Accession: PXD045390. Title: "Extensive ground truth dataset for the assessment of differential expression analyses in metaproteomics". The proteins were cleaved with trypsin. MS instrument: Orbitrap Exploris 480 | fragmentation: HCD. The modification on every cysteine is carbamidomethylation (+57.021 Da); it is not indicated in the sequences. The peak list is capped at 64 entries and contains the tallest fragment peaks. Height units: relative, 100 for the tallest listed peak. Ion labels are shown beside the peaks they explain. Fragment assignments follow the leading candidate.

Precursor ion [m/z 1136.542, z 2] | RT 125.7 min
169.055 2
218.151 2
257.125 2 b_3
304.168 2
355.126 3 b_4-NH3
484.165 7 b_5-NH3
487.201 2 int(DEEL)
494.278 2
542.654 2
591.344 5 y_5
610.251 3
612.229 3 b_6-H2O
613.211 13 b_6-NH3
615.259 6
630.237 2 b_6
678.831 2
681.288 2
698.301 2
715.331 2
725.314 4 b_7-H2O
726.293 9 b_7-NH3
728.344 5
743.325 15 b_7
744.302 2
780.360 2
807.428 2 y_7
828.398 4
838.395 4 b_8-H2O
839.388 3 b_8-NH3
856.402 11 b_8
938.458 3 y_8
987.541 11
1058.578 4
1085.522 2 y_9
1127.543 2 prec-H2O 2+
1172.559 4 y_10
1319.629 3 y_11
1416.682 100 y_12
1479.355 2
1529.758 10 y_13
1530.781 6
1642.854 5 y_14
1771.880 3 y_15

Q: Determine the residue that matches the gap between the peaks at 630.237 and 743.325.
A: A difference of 113.088 is observed; it matches leucine or isoleucine (L/I), residue mass 113.084.

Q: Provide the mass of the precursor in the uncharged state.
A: In daltons, 2271.069, from (m/z − 1.00728) × 2.

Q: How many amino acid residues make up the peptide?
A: 20 residues.

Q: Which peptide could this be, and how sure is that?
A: QGADEELIPFSFMTDTITTR
Estimated confidence: 0.99

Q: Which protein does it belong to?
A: tRNA uridine 5-carboxymethylaminomethyl modification enzyme MnmG (mnmG, Q1MA19, Rhizobium johnstonii), residues 217 to 236; the same sequence is also encoded elsewhere (other genes: 1).